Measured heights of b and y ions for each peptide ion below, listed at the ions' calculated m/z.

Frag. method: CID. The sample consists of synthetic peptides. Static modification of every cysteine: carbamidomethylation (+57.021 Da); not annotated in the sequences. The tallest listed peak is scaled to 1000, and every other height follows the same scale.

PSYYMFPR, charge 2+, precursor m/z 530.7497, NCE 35
(175.119, 26)[y1] (185.092, 174)[b2]
(272.172, 179)[y2] (275.644, 5)[y4++]
(348.155, 168)[b3] (357.176, 11)[y5++]
(419.240, 417)[y3] (438.707, 45)[y6++]
(482.223, 16)[y7++] (511.219, 184)[b4]
(550.281, 603)[y4] (642.259, 136)[b5]
(713.344, 778)[y5] (789.328, 108)[b6]
(876.407, 1000)[y6] (886.380, 21)[b7]
(963.439, 462)[y7]

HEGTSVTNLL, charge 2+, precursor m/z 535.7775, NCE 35
(245.186, 30)[y2] (267.109, 2)[b2]
(306.143, 2)[b6++] (324.130, 2)[b3]
(356.667, 4)[b7++] (359.229, 16)[y3]
(413.688, 51)[b8++] (425.178, 17)[b4]
(460.277, 62)[y4] (470.230, 1000)[b9++]
(512.210, 16)[b5] (559.345, 5)[y5]
(611.278, 136)[b6] (646.377, 5)[y6]
(712.326, 44)[b7] (747.425, 1)[y7]
(804.446, 1)[y8] (826.369, 169)[b8]
(933.489, 1)[y9] (939.453, 69)[b9]

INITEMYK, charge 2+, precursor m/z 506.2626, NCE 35
(147.113, 7)[y1] (228.134, 494)[b2]
(310.176, 46)[y2] (336.157, 2)[y5++]
(341.218, 134)[b3] (392.699, 27)[y6++]
(441.217, 74)[y3] (442.266, 49)[b4]
(449.721, 21)[y7++] (570.259, 190)[y4]
(571.309, 53)[b5] (671.307, 687)[y5]
(702.349, 17)[b6] (784.391, 1000)[y6]
(865.412, 31)[b7] (898.434, 235)[y7]

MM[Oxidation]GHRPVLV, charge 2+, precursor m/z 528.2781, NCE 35
(231.170, 58)[y2] (237.085, 1)[b4++]
(279.083, 52)[b2] (292.200, 1)[y5++]
(315.136, 9)[b5++] (330.239, 17)[y3]
(336.105, 16)[b3] (360.729, 16)[y6++]
(363.662, 17)[b6++] (389.240, 65)[y7++]
(413.197, 347)[b7++] (427.292, 126)[y4]
(462.758, 154)[y8++] (469.739, 1000)[b8++]
(473.164, 67)[b4] (583.393, 132)[y5]
(629.265, 193)[b5] (720.452, 53)[y6]
(726.317, 6)[b6] (777.473, 341)[y7]
(825.386, 76)[b7] (924.508, 16)[y8]
(938.470, 25)[b8]

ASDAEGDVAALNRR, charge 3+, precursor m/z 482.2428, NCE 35
(159.076, 43)[b2] (175.119, 2)[y1]
(223.135, 1)[y3++] (274.103, 37)[b3]
(315.196, 7)[y5++] (345.140, 29)[b4]
(350.714, 3)[y6++] (400.248, 52)[y7++]
(445.263, 1)[y3] (457.762, 12)[y8++]
(474.183, 25)[b5] (486.273, 13)[y9++]
(531.205, 4)[b6] (550.794, 220)[y10++]
(558.347, 2)[y4] (586.313, 224)[y11++]
(629.384, 1)[y5] (643.826, 1000)[y12++]
(646.231, 5)[b7] (687.342, 144)[y13++]
(700.421, 1)[y6] (745.300, 1)[b8]
(799.490, 1)[y7] (816.337, 2)[b9]

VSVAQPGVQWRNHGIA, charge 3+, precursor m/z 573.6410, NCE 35
(187.108, 50)[b2] (199.113, 5)[y4++]
(203.139, 5)[y2] (256.135, 8)[y5++]
(260.160, 4)[y3] (286.176, 34)[b3]
(334.185, 6)[y6++] (357.213, 64)[b4]
(397.219, 20)[y4] (427.225, 15)[y7++]
(485.272, 113)[b5] (491.254, 31)[y8++]
(540.789, 47)[y9++] (569.299, 3)[y10++]
(582.325, 17)[b6] (617.826, 865)[y11++]
(639.346, 5)[b7] (661.852, 17)[b12++]
(667.363, 10)[y6] (681.855, 288)[y12++]
(717.373, 911)[y13++] (738.414, 46)[b8]
(758.892, 36)[b14++] (766.908, 1000)[y14++]
(810.424, 478)[y15++] (815.434, 116)[b15++]
(853.443, 8)[y7] (866.473, 2)[b9]
(981.501, 7)[y8] (1052.552, 1)[b10]
(1234.644, 2)[y11]

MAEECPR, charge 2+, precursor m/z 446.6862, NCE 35
(175.119, 209)[y1] (203.085, 316)[b2]
(272.172, 260)[y2] (281.126, 5)[y4++]
(332.127, 196)[b3] (345.647, 84)[y5++]
(381.166, 107)[y6++] (432.202, 447)[y3]
(461.170, 114)[b4] (561.245, 456)[y4]
(621.201, 75)[b5] (690.288, 1000)[y5]
(718.253, 13)[b6] (761.325, 353)[y6]

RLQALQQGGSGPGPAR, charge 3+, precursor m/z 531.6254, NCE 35
(172.108, 2)[y3++] (175.119, 16)[y1]
(199.629, 3)[b3++] (200.619, 4)[y4++]
(235.148, 7)[b4++] (246.156, 6)[y2]
(249.145, 140)[y5++] (270.192, 10)[b2]
(277.656, 73)[y6++] (291.690, 118)[b5++]
(321.172, 37)[y7++] (343.209, 65)[y3]
(349.683, 45)[y8++] (355.719, 148)[b6++]
(378.193, 50)[y9++] (398.251, 61)[b3]
(400.230, 56)[y4] (442.223, 176)[y10++]
(448.259, 213)[b8++] (469.288, 161)[b4]
(476.770, 117)[b9++] (497.283, 591)[y5]
(506.252, 95)[y11++] (520.286, 1000)[b10++]
(548.797, 278)[b11++] (554.305, 258)[y6]
(562.794, 25)[y12++] (582.372, 270)[b5]
(597.323, 19)[b12++] (598.313, 42)[y13++]
(625.834, 74)[b13++] (641.337, 96)[y7]
(662.342, 11)[y14++] (674.360, 15)[b14++]
(698.358, 139)[y8] (709.879, 37)[b15++]
(710.431, 209)[b6] (755.379, 228)[y9]
(838.489, 81)[b7] (883.438, 103)[y10]
(895.511, 37)[b8] (952.532, 20)[b9]
(1011.497, 10)[y11] (1039.564, 25)[b10]
(1096.586, 38)[b11] (1347.713, 1)[b14]

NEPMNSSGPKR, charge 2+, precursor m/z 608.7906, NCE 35
(175.119, 5)[y1] (244.093, 30)[b2]
(303.214, 3)[y2] (316.180, 6)[y6++]
(341.146, 13)[b3] (373.201, 10)[y7++]
(400.267, 13)[y3] (438.721, 13)[y8++]
(457.288, 22)[y4] (472.186, 9)[b4]
(487.248, 1000)[y9++] (544.320, 46)[y5]
(551.769, 33)[y10++] (586.229, 123)[b5]
(631.352, 35)[y6] (673.261, 12)[b6]
(745.395, 49)[y7] (760.293, 10)[b7]
(817.315, 4)[b8] (876.436, 19)[y8]
(914.367, 3)[b9] (973.488, 225)[y9]
(1042.462, 16)[b10] (1102.531, 5)[y10]

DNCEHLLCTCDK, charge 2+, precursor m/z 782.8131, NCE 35
(230.077, 8)[b2] (262.140, 33)[y2]
(385.150, 1)[b6++] (390.108, 27)[b3]
(422.170, 68)[y3] (455.212, 5)[y7++]
(519.150, 33)[b4] (523.218, 192)[y4]
(572.232, 6)[b9++] (588.263, 12)[y9++]
(652.247, 7)[b10++] (656.209, 158)[b5]
(668.278, 208)[y10++] (683.249, 416)[y5]
(725.300, 1000)[y11++] (769.293, 233)[b6]
(796.333, 318)[y6] (882.377, 258)[b7]
(909.417, 284)[y7] (1042.408, 144)[b8]
(1046.476, 321)[y8] (1143.456, 36)[b9]
(1175.518, 94)[y9] (1303.486, 55)[b10]
(1335.549, 10)[y10] (1418.513, 117)[b11]
(1449.592, 1)[y11]

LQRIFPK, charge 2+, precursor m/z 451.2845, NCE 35
(147.113, 24)[y1] (242.150, 18)[b2]
(244.166, 338)[y2] (256.171, 1)[b4++]
(329.705, 23)[b5++] (330.713, 4)[y5++]
(378.232, 103)[b6++] (391.234, 55)[y3]
(394.742, 54)[y6++] (398.251, 61)[b3]
(504.318, 18)[y4] (511.335, 79)[b4]
(658.404, 1000)[b5] (660.419, 99)[y5]
(755.456, 13)[b6] (788.478, 84)[y6]